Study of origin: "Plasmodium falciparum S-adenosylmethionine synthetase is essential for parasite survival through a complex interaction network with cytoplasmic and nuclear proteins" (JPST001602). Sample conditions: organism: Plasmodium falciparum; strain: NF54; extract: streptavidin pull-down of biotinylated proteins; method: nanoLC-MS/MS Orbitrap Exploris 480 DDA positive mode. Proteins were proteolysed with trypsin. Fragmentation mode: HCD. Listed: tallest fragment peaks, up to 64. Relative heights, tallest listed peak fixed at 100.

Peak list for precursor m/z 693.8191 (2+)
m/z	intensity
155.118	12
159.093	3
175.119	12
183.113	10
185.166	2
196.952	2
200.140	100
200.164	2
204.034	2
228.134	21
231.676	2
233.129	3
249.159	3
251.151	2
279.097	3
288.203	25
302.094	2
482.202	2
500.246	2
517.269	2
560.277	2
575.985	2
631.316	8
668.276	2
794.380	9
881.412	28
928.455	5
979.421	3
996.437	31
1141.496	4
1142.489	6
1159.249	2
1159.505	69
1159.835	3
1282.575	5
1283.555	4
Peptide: NIYDSYNNDIR
Certainty: 99%
Lower-ranked matches: none in contention
Modifications: none; Chemical formula: C59H87N17O22; Monoisotopic mass: 1385.6212 Da; Cleavages seen: 8 of 10; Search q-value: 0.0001; Measured neutral mass: 1385.624 Da
Ion assignments: 175.12 = y1 +R; 288.20 = y2 +I; 517.27 = y4 +ND; 631.32 = y5 +N; 794.38 = y6 +Y; 881.41 = y7 +S; 996.44 = y8 +D; 1159.51 = y9 +Y; 228.13 = b2 +NI; 500.25 = y4-NH3; 979.42 = y8-NH3; 1141.50 = y9-H2O; 200.14 = a2; 279.10 = int YD